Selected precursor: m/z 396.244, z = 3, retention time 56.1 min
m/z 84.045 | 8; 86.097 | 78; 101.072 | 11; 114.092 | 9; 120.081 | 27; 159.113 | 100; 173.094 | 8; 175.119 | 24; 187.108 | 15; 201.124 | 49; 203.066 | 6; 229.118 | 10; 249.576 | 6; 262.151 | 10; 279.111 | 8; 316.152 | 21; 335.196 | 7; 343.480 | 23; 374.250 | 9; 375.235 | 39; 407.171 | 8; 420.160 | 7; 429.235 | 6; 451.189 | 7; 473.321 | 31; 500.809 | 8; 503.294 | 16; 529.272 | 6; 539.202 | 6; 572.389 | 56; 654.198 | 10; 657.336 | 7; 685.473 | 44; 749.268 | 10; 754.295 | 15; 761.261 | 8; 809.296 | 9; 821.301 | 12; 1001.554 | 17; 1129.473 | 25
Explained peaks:
- 175.119: y1
- 374.250: y3
- 473.321: y4
- 572.389: y5
- 685.473: y6
- 500.809: y9++
- 187.108: b2
- 159.113: a2
- 201.124: internal DI-CO
- 203.066: internal SD
- 229.118: internal DI
- 316.152: internal SDI
- 429.235: internal SDII
- 86.097: imm. L/I
Proposed sequence: SVSDIIVVAKR
Estimated probability: 0.99
Calculated mass: 1185.7081 Da; Matched intensity: 59%; Source protein: Transmembrane protein 98 (TMEM98, Q9Y2Y6); Location: 124-134; Protein's organism: Homo sapiens; Observed mass: 1185.710 Da; Order not shown by the fragments: S1-V2, S3-I5, A9-K10

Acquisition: Sample organism: Homo sapiens. Tissue or cell lysis in CHAPS buffer, MHC I immunoprecipitation with W6/32 antibody beads, acid elution, C18 stage-tip peptide isolation; nanoLC-MS/MS on Orbitrap (Q Exactive HF / HF-X), positive mode, data-dependent acquisition. The sample: extract: MHC class I immunoprecipitated peptides. No digest: the peptides were measured without adding a protease.